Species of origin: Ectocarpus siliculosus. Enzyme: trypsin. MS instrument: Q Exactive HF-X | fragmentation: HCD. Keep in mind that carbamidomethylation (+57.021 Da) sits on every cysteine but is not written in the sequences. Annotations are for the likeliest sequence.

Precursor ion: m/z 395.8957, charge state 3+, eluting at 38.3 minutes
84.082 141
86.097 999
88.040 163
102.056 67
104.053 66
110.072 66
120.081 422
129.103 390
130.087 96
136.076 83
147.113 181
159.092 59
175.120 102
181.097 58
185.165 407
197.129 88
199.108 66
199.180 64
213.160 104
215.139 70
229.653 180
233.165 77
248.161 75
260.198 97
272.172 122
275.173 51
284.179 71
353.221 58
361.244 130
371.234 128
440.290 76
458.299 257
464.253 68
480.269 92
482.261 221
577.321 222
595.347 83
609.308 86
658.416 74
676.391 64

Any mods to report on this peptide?
Modifications to report: none.

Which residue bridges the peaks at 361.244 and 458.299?
Gap: 97.055 | Match: proline (P) | Residue mass: 97.053

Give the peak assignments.
y1 +K 147.113
y2 +I 260.198
y3 +T 361.244
y4 +P 458.299
y4^2+ 229.653
b3 +ELK 371.234
y1-H2O 129.103
y1-NH3 130.087
y4-H2O 440.290
b3-H2O 353.221
b4-H2O 482.261
b5-H2O 595.347
a1 102.056
a2 215.139
int(PT-H2O) 181.097
int(PT) 199.108
Imm-K-NH3 84.082
Imm-L/I 86.097
Imm-D 88.040

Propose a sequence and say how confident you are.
{"ELKEIDPTIK": "99%"}

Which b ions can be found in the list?
b3.

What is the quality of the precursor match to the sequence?
Against the calculated m/z of 395.8957, the error is 0.0 ppm.

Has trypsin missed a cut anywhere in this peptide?
1, C-terminal to K3.

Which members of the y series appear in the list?
y1, y2, y3 and y4.